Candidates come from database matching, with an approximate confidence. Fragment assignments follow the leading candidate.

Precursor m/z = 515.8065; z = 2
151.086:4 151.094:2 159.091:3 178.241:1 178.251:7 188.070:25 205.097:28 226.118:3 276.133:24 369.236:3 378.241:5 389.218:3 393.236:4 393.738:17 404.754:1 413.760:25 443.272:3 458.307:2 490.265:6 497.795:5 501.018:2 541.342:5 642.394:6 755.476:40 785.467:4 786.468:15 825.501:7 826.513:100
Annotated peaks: 205.097 is y1+, 276.133 is y2+, 389.218 is y3+, 490.265 is y4+, 541.342 is b5+, 642.394 is b6+, 755.476 is b7+, 378.241 is b7++, 826.513 is b8+, 413.760 is b8++, 369.236 is b7-H2O++, 404.754 is b8-H2O++, 159.091 is immonium W
Peptide candidates:
1. RVTLATIAW 0.99
Modified residues: none
Molecular formula: C48H79N13O12
Mass error: +1.3 ppm
Cleavages seen: 4 of 8
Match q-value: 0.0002
Protein's organism: Homo sapiens

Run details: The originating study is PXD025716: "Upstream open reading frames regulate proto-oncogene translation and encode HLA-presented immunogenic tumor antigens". The sample is from Homo sapiens. Protease digestion: not performed. Fragmentation type: CID.